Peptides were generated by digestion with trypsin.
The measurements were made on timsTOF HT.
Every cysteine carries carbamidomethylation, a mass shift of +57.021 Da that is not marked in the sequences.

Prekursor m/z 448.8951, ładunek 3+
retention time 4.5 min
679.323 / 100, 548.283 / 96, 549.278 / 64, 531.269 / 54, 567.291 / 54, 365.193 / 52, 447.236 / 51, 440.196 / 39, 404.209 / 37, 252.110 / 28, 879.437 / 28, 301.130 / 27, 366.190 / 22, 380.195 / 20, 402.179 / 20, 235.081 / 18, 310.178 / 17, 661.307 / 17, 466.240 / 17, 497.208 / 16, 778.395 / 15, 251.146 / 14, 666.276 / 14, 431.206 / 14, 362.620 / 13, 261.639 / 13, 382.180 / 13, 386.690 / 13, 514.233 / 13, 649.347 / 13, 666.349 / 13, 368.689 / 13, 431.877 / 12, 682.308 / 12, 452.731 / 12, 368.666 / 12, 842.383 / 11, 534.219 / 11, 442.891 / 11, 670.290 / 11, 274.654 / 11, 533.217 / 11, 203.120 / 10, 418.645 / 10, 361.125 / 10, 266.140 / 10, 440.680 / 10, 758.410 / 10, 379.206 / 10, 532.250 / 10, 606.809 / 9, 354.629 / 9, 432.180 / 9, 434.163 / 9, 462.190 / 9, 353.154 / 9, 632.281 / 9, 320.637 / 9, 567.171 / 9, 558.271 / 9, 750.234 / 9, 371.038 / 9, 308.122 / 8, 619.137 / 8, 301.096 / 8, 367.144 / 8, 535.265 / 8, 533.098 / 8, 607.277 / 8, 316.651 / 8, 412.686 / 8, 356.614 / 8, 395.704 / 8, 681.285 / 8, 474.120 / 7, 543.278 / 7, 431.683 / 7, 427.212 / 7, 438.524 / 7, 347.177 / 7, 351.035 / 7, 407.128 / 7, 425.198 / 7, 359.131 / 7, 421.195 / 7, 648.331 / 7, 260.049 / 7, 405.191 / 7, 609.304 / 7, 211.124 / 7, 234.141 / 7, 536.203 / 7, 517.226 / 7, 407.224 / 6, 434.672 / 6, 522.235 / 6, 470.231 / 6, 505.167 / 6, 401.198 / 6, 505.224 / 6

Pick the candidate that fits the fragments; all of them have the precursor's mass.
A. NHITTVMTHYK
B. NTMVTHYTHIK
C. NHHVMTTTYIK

A, namely NHITTVMTHYK. The b and y ions that match come to 11 for A, 0 for B and 1 for C.

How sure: 99%
Assignments: y2 (310.178); y3 (447.236); y4 (548.283); y5 (679.323); y6 (778.395); y7 (879.437); b2 (252.110); b3 (365.193); b4 (466.240); b5 (567.291); b6 (666.349); y5-H2O (661.307); y10-H2O²⁺ (606.809); b2-NH3 (235.081); b3-H2O (347.177); b5-H2O (549.278); parent-H2O³⁺ (442.891); internal THY (402.179); internal MTHY (533.217)